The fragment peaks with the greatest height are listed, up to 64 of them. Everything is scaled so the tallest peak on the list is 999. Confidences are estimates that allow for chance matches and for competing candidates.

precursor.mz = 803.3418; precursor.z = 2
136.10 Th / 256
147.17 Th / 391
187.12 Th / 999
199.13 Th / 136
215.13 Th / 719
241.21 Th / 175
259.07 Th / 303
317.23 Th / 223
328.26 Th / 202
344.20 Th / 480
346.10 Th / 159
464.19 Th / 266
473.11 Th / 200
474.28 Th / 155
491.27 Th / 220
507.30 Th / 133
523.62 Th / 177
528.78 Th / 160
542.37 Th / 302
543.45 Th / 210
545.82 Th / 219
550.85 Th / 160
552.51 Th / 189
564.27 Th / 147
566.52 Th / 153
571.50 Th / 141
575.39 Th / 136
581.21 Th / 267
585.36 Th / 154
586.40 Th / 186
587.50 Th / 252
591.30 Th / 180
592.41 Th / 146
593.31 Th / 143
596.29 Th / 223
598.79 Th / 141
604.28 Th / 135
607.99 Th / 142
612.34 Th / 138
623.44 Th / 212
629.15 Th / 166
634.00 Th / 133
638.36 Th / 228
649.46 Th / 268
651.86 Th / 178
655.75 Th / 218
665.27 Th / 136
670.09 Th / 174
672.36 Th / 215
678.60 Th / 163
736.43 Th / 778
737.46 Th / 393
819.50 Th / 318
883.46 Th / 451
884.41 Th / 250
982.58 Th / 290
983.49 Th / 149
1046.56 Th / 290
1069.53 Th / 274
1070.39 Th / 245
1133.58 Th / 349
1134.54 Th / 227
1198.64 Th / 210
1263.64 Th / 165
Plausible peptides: {"DVEESYM[Oxidation]SGQM[Oxidation]AVK": "99%"}
Formula: C65H104N16O27S2 | Calculated mass: 1604.6698 Da | Precursor error: -0.5 ppm | Matched intensity: 46% | Backbone bonds with an ion: 11 of 13 | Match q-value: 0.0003 | Protein match: Pyrophosphate--fructose 6-phosphate 1-phosphotransferase (pfp, B8I4R1) | Organism: Ruminiclostridium cellulolyticum | Observed mass: 1604.669 Da | Order not fixed by the main ion series: D1-V2, A12-V13
Peak assignments: y1 at 147.17; y3 at 317.23; y4 at 464.19; y5 at 592.41; y6 at 649.46; y7 at 736.43; y8 at 883.46; y9 at 1046.56; y10 at 1133.58; b2 at 215.13; b3 at 344.20; b4 at 473.11; y5-NH3 at 575.39; b5-H2O at 542.37; a2 at 187.12; imm. Y at 136.10; y7 isotope at 737.46; y8 isotope at 884.41; y10 isotope at 1134.54

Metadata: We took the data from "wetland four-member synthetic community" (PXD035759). Experimental condition: organism: Ruminiclostridium cellulolyticum + Desulfovibrio vulgaris + Methanospirillum hungatei + Methanosaeta concilii; strain: H10 + Hildenborough + JF-1 + GP6; material: cells (quad-culture cell pellet); medium: modified VM medium with 10 g/L cellulose. Proteins were proteolysed with trypsin. Acquired on LTQ Orbitrap Elite with HCD. Fragment tolerance: 0.5 m/z.